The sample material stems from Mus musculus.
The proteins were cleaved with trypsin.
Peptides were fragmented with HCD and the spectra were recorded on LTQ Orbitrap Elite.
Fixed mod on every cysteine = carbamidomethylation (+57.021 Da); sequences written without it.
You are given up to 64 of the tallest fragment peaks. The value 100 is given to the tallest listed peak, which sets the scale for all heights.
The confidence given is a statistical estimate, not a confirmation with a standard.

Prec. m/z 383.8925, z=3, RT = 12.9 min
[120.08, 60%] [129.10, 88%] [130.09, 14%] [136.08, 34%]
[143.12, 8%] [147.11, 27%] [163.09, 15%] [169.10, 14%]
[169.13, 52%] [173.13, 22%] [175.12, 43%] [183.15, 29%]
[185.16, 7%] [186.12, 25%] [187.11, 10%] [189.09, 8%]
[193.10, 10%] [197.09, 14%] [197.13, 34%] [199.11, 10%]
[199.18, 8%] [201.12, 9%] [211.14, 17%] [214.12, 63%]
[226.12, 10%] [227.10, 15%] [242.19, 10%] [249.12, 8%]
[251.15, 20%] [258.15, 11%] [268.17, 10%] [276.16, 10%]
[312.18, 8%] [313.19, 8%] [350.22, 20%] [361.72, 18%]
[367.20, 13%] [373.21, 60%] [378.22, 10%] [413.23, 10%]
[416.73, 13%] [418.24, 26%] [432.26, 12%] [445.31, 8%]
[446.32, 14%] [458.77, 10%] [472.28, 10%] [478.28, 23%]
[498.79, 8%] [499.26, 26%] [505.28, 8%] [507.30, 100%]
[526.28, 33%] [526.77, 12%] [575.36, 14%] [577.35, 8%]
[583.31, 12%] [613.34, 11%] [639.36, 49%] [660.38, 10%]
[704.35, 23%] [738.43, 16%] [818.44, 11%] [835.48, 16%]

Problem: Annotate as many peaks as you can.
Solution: 147.11 = y1+ +K, 373.21 = y3+ +PE, 187.11 = y3++, 472.28 = y4+ +V, 251.15 = b2+ +LH, 350.22 = b3+ +V, 478.28 = b4+ +Q, 577.35 = b5+ +V, 129.10 = y1-H2O+, 130.09 = y1-NH3+, 258.15 = y2-H2O+, 660.38 = b6-H2O+, 378.22 = precursor-NH3+++

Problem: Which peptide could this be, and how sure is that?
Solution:
* LHVQVTVPEK 0.99

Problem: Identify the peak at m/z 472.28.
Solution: The ion y4+ accounts for m/z 472.28: the last 4 residues (VPEK), charge 1+.

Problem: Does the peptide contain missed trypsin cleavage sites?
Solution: Zero.